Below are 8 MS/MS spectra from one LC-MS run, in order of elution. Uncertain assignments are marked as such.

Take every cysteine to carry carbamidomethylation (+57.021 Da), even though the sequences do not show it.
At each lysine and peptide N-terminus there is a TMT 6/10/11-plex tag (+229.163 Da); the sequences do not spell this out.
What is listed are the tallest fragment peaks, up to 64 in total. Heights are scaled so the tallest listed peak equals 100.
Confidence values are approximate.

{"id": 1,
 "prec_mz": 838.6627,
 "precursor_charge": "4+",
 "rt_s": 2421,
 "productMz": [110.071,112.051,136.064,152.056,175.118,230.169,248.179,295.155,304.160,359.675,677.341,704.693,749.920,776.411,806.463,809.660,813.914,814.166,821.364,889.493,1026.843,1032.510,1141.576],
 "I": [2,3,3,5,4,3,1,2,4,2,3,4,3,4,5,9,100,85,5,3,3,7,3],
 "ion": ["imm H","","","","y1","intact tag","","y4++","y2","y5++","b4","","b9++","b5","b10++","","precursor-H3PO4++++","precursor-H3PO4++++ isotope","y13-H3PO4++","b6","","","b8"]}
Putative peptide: GFENVIHDKLPLQES[+79.9663]EEEEREER as its M+1 isotope, probable

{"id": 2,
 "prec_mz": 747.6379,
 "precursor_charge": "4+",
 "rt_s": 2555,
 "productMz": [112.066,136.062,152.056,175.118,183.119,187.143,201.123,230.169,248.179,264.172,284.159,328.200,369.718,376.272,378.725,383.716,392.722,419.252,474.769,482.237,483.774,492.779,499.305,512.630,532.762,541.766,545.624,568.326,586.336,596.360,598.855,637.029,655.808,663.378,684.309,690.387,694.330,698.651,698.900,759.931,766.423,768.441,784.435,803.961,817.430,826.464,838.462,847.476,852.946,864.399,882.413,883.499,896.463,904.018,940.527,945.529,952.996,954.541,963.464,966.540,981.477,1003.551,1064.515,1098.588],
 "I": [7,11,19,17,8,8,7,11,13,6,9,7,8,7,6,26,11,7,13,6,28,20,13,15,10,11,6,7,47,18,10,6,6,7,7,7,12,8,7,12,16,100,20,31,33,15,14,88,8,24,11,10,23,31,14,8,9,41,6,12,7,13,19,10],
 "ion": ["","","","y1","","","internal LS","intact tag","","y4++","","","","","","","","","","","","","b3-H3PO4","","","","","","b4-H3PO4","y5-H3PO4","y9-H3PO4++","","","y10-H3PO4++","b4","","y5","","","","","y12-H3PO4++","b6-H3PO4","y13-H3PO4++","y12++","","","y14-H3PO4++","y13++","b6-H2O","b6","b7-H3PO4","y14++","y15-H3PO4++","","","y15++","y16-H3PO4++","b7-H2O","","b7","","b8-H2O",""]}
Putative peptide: S[+79.9663]LSSPTVTLSAPLEGAKDS[+79.9663]PVRR as its M+1 isotope, uncertain; or SLS[+79.9663]SPTVTLSAPLEGAKDS[+79.9663]PVRR as its M+1 isotope, outside chance; or SLSS[+79.9663]PTVTLSAPLEGAKDS[+79.9663]PVRR as its M+1 isotope, outside chance

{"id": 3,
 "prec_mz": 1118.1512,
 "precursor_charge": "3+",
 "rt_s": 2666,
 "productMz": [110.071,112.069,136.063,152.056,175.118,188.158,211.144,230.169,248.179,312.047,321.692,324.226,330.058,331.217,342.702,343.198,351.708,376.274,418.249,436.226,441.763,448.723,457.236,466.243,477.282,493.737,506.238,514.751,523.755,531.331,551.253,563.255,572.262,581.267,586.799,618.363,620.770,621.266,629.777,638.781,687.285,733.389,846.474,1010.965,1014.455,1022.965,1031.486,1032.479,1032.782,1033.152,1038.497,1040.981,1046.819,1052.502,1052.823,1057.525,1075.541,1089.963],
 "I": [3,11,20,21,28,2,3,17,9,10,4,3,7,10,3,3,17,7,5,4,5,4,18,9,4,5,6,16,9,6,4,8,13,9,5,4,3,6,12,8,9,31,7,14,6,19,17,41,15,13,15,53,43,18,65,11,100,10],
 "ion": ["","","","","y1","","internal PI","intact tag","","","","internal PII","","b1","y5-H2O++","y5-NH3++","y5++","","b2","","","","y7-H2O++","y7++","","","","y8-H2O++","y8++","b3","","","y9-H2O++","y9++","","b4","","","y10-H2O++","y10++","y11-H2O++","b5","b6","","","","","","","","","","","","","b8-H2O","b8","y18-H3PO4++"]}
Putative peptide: TSLSDLNDPIILS[+79.9663]S[+79.9663]DDDDDNDRTNRR as its M+1 isotope, uncertain; or TSLSDLNDPIILSS[+79.9663]DDDDDNDRT[+79.9663]NRR as its M+1 isotope, outside chance; or TSLSDLNDPIILS[+79.9663]SDDDDDNDRT[+79.9663]NRR as its M+1 isotope, outside chance

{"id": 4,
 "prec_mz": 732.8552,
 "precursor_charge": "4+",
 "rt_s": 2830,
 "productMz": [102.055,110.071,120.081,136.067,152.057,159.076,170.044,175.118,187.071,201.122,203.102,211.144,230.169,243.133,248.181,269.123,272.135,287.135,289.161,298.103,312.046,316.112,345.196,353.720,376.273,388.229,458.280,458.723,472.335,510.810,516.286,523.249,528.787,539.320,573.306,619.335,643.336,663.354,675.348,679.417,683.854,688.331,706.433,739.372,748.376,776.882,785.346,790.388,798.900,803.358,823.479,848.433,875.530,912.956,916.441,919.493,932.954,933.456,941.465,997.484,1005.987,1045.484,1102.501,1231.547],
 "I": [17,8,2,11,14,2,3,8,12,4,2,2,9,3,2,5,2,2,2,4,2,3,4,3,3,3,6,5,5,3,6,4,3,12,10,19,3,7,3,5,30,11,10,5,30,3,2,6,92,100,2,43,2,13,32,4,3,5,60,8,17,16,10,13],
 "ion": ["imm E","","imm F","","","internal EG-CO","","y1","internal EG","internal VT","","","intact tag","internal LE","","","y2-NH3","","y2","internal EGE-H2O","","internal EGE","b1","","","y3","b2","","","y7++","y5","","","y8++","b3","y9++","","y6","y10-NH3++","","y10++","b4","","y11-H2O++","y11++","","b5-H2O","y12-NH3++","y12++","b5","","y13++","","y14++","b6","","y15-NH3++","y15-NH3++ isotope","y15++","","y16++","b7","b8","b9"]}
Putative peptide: DIDDDLEGEVTEECGKFGAVNR as its M+2 isotope, secure

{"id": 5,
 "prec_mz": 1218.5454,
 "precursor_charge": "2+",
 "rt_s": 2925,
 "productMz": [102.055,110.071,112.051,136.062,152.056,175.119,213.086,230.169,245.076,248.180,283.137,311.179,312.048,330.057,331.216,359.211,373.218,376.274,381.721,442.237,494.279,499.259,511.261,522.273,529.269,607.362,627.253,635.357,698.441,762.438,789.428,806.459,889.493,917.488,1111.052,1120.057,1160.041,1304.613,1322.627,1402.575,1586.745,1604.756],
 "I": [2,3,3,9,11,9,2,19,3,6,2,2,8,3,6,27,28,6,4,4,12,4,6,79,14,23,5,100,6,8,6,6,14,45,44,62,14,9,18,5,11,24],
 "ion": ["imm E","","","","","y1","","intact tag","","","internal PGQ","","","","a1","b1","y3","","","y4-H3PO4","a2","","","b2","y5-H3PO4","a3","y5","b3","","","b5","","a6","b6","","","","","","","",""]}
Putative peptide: EYIPGQPPLS[+79.9663]QSSDSS[+79.9663]PTR as its M+1 isotope, uncertain; or EYIPGQPPLSQS[+79.9663]SDSS[+79.9663]PTR as its M+1 isotope, outside chance; or EYIPGQPPLSQSS[+79.9663]DSS[+79.9663]PTR as its M+1 isotope, outside chance

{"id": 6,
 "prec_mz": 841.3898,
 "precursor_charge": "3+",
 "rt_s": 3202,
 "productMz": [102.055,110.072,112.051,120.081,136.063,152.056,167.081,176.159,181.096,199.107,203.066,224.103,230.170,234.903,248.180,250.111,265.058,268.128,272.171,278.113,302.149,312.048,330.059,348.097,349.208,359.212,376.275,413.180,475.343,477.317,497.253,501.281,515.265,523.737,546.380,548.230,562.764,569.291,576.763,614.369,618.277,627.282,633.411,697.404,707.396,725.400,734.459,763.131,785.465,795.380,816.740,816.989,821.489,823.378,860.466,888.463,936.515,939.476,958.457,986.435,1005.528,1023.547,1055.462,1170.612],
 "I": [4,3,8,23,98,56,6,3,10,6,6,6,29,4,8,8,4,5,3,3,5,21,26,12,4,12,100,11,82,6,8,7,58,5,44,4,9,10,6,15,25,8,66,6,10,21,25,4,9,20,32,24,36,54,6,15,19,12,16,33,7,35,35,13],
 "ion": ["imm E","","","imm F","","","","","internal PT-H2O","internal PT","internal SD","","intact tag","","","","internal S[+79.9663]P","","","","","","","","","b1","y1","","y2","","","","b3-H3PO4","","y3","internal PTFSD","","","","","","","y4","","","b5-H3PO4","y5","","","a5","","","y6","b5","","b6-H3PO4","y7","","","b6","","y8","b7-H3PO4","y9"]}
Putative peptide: ESS[+79.9663]PLYS[+79.9663]PTFSDSTSAVK as its M+1 isotope, probable; or ES[+79.9663]SPLYS[+79.9663]PTFSDSTSAVK as its M+1 isotope, outside chance

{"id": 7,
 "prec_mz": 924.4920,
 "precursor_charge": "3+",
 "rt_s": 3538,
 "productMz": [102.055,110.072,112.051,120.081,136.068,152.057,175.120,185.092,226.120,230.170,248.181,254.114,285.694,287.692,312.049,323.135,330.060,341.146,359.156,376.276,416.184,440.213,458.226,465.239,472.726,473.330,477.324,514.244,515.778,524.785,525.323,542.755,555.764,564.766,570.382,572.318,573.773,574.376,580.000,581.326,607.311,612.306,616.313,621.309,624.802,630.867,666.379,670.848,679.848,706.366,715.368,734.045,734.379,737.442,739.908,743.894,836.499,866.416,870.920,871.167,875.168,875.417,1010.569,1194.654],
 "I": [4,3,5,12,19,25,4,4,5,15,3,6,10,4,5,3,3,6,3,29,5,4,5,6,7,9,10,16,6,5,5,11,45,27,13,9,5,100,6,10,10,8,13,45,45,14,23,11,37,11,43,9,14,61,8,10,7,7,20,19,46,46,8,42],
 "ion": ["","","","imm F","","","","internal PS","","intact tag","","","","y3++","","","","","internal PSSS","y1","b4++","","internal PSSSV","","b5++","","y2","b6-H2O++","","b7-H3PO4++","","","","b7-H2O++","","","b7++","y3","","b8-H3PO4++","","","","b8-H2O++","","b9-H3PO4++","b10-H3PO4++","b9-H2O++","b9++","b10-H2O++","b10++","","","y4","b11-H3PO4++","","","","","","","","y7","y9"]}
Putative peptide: RYS[+79.9663]DLTTLVAFPSSSVYPTK as its M+1 isotope, favoured; or RYSDLTT[+79.9663]LVAFPSSSVYPTK as its M+1 isotope, outside chance; or RYSDLT[+79.9663]TLVAFPSSSVYPTK as its M+1 isotope, outside chance

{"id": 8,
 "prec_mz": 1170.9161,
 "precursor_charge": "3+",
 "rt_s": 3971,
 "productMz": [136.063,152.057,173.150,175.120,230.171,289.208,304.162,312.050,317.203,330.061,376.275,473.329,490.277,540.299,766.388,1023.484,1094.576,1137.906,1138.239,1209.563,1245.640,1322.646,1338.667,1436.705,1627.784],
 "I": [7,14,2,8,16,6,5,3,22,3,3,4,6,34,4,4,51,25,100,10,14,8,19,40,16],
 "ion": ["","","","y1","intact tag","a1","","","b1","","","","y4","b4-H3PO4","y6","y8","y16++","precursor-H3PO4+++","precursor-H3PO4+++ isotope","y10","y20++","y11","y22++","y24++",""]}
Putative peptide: SPGS[+79.9663]PVGEGTGSPPKWQIGEQEFEALMR as its M+1 isotope, probable

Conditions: Material from Homo sapiens was analysed. The study compares two structurally related multi-kinase inhibitors, foretinib and cabozantinib, in lung cancer cells to explain their different anticancer activity. This dataset holds IMAC phosphoproteomics of H1155 cells treated with either drug or DMSO in duplicate, with all six samples combined in one TMT 6-plex pool and split into fractions. Experimental condition: strain: NCI-H1155; material: cells; health: lung cancer cell line; dose: 1 µM; time: 3 h; extract: IMAC phosphopeptide enrichment; tmt channels: DMSO vehicle, foretinib, cabozantinib (duplicates each). Digestion of the proteins employed trypsin. Measurements were performed with Q Exactive as the instrument.